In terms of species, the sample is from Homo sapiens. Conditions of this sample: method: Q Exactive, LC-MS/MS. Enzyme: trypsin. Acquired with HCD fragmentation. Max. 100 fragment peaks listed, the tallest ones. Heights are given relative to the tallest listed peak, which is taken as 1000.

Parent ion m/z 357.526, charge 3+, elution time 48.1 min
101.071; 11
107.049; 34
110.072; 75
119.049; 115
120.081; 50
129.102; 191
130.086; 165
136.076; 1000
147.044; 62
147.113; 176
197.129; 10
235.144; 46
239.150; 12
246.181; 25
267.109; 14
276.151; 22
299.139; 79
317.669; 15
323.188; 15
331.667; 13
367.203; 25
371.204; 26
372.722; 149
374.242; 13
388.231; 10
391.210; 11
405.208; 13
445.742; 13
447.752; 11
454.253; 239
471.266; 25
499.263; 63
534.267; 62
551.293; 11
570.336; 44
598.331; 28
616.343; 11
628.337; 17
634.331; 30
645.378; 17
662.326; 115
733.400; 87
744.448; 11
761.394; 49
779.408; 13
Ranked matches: {"YYVRDQVK": 0.99}
Modified residues: none
Formula: C49H75N13O14
Theoretical neutral mass: 1069.5556 Da
Bonds covered: 6 of 7
Protein match: SEC14-like protein 2 (SEC14L2, O76054)
Residues: 268-275
Precursor neutral mass: 1069.556 Da
Stretches of unproven order: R4-D5
Assignments: 101.071 [Q immonium]; 129.102 [y(1)-18]; 130.086 [y(1)-17]; 136.076 [Y immonium]; 147.113 [y(1)]; 246.181 [y(2)]; 299.139 [a(2)]; 323.188 [y(5)^2]; 371.204 [VRD internal]; 372.722 [y(6)^2]; 374.242 [y(3)]; 445.742 [y(7)-17^2]; 454.253 [y(7)^2]; 499.263 [VRDQ internal]; 534.267 [YVRD internal]; 628.337 [y(5)-17]